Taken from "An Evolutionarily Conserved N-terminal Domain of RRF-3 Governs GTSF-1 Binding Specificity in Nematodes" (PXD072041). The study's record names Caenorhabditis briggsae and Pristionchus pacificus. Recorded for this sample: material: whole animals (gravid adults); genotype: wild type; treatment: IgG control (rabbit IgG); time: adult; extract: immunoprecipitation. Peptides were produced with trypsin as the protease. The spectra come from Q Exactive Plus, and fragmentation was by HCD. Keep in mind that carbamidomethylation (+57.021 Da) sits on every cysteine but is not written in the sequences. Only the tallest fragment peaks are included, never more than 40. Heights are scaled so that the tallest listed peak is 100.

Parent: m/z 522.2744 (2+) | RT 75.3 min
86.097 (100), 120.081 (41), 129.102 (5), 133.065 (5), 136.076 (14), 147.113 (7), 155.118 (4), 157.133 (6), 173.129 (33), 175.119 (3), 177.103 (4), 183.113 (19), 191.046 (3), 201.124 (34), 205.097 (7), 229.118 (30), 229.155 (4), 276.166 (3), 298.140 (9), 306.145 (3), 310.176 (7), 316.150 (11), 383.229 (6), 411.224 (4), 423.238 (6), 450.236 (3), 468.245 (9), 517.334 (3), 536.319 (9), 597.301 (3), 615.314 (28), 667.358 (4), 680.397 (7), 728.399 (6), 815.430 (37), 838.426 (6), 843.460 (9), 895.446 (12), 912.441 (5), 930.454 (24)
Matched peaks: y1 +K (147.113), y2 +Y (310.176), y3 +T (411.224), y4 +G (468.245), y5 +F (615.314), y6 +I (728.399), y7 +S (815.430), y8 +D (930.454), b2 +LD (229.118), b3 +S (316.150), y1-H2O (129.102), y4-H2O (450.236), y5-H2O (597.301), y8-H2O (912.441), b3-H2O (298.140), a2 (201.124), int(FG-CO) (177.103), int(FG) (205.097), int(FGT) (306.145), Imm-L/I (86.097), Imm-F (120.081), Imm-Y (136.076)
Leading candidate: LDSIFGTYK 0.99
Elemental formula: C49H74N10O15
Monoisotopic mass: 1042.5335 Da
Bonds covered: 8 of 8
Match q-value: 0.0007
Taxon: Pristionchus pacificus
Residues whose order the peaks leave open: none